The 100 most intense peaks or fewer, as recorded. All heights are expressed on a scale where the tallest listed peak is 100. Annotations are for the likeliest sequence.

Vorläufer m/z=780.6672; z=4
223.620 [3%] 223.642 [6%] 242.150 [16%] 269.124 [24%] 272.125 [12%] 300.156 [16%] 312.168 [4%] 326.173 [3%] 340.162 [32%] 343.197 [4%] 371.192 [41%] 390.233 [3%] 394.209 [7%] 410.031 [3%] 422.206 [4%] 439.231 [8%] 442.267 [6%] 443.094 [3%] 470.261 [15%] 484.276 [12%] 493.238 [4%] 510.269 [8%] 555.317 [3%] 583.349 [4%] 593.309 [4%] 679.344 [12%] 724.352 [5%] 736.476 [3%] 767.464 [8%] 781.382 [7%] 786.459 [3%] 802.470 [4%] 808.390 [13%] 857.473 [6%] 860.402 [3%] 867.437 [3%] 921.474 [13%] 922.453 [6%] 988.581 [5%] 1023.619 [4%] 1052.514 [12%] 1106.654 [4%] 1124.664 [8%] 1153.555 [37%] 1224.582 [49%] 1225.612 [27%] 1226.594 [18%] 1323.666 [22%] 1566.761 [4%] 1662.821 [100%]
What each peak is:
390.233 → y3+
679.344 → y6+
808.390 → y7+
921.474 → y8+
1052.514 → y9+
1153.555 → y10+
1224.582 → y11+
1323.666 → y12+
1662.821 → y16+
867.437 → y17++
242.150 → b3+
371.192 → b4+
470.261 → b5+
583.349 → b6+
767.464 → b8+
1023.619 → b11+
1124.664 → b12+
1106.654 → b12-H2O+
343.197 → a4+
442.267 → a5+
269.124 → PGN internal
272.125 → AAE internal
300.156 → AEV internal
340.162 → APGN internal
439.231 → PGNAV internal
510.269 → PGNAVA internal
Suggested sequence: VAAEVIALKGATVYAPGNAVATMIESMAKDK - 99%
PTMs: none
Formula: C137H231N35O43S2
Calculated monoisotopic mass: 3118.6406 Da
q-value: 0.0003
Protein match: Malate dehydrogenase (mdh, A0A060HG74)
Residues: 210-240
Taxon: Nitrososphaera viennensis

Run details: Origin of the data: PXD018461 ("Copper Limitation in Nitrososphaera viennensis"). Origin (species): Nitrososphaera viennensis EN76. Digest: trypsin. These spectra were measured on Q Exactive Plus. Peaks come from MaxQuant's processed lists, in which most multiply charged fragments are given as 1+.